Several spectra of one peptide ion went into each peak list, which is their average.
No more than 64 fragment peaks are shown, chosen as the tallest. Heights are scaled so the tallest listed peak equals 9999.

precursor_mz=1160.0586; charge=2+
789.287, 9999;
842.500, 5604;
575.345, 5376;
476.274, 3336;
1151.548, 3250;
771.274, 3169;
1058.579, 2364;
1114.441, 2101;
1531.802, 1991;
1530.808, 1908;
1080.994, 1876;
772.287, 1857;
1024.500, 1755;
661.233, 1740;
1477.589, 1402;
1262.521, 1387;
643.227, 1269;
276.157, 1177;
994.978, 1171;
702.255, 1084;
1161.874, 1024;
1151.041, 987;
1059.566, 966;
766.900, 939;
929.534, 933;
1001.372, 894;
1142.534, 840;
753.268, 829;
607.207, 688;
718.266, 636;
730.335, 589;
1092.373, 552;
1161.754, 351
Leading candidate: SAN[+0.9840]GN[+0.9840]GSAGAPDIFESPAVVSLTR
Confidence: near certain
Monoisotopic mass: 2318.1026 Da
Marked peaks: b10 (789.287), y8 (842.500), y5 (575.345), y4 (476.274), precursor-NH3^2+ (1151.548), b10-H2O (771.274), y10 (1058.579), b13 (1114.441), y14 isotope (1531.802), y14 (1530.808), y22^2+ (1080.994), b10-NH3 (772.287), b8 (661.233), b16 (1477.589), b8-H2O (643.227), y2 (276.157), y20^2+ (994.978), precursor-H2O^2+ (1151.041), y10 isotope (1059.566), y9 (929.534), b12 (1001.372), b9 (718.266)

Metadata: Source organism: Zea mays. Spectra were acquired by CID fragmentation.